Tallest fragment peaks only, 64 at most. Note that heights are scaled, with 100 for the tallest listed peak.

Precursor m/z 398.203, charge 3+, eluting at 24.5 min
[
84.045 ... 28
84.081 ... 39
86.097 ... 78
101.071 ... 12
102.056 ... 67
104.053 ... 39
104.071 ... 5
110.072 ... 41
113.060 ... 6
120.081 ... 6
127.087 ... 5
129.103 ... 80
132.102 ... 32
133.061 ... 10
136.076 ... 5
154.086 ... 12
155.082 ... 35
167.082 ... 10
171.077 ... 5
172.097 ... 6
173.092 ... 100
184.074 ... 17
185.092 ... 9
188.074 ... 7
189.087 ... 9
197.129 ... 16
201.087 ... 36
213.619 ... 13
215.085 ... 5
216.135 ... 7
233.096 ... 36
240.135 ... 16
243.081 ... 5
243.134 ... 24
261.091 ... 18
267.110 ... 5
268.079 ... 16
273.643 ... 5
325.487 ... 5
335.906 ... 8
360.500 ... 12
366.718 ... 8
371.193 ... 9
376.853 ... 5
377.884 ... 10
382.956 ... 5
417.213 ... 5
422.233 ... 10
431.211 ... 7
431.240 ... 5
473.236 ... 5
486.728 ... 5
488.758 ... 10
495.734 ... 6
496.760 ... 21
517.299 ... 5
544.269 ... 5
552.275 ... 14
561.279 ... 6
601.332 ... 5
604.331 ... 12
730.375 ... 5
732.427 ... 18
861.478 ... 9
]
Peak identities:
84.045: imm E-H2O
84.081: imm K-NH3
86.097: imm L/I
101.071: imm Q
102.056: imm E
104.053: imm M
132.102: y1
173.092: a2
201.087: b2
243.134: y2-H2O
366.718: y6 2+
371.193: y3-H2O
422.233: y7-H2O 2+
431.240: y7 2+
473.236: SKQE internal
496.760: y8 2+
517.299: y4
552.275: y9-H2O 2+
561.279: y9 2+
604.331: y5
732.427: y6
861.478: y7
Leading candidate: AEMEKSKQEL
Match confidence: confident
Mods: none | Molecular formula: C49H85N13O19S | Calculated monoisotopic mass: 1191.5805 Da | Intensity explained: 54%

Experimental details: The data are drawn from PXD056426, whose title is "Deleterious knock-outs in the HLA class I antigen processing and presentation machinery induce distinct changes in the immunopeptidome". Sampled organism(s): Homo sapiens. Conditions of this sample: strain: HAP1; material: cultured cells; extract: HLA class I immunopeptides (W6/32 immunoprecipitation). The peptides under study were measured in the absence of a protease digestion step. Spectra were recorded on Q Exactive HF using HCD fragmentation.